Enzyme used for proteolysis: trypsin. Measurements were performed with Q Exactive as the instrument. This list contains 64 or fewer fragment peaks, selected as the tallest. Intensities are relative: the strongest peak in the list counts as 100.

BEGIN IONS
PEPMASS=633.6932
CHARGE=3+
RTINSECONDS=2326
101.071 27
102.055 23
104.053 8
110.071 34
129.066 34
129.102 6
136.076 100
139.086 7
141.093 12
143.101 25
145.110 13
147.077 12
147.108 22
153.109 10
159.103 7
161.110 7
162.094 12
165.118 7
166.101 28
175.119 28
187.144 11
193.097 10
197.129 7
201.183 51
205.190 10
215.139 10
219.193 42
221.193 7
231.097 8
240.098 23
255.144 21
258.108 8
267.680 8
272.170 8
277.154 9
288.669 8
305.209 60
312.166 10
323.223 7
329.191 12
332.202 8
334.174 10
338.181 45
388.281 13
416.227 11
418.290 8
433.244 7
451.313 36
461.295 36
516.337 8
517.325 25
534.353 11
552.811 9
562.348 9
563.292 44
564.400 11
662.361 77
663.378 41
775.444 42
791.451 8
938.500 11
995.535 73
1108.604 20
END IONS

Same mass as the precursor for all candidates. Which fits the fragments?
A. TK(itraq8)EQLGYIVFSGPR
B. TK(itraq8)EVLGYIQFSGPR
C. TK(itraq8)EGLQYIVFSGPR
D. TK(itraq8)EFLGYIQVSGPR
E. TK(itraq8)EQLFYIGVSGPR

Answer: A
Count of matched b and y ions: 14 for A, 8 for B, 11 for C, 7 for D and 10 for E.

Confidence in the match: near certain
Annotation:
  136.076 Imm-Y
  662.361 y6
  995.535 y9
  563.292 y5
  775.444 y7
  175.119 y1
  101.071 Imm-Q
  517.325 b2-NH3
  102.055 Imm-E
  255.144 y2-NH3
  1108.604 y10
  329.191 y3
  416.227 y4
  938.500 y8
  534.353 b2
  334.174 int. LGY
  312.166 y3-NH3
  267.680 b2^2
  791.451 b4
  272.170 y2
  332.202 b3^2
  516.337 b2-H2O
  433.244 int. GYIV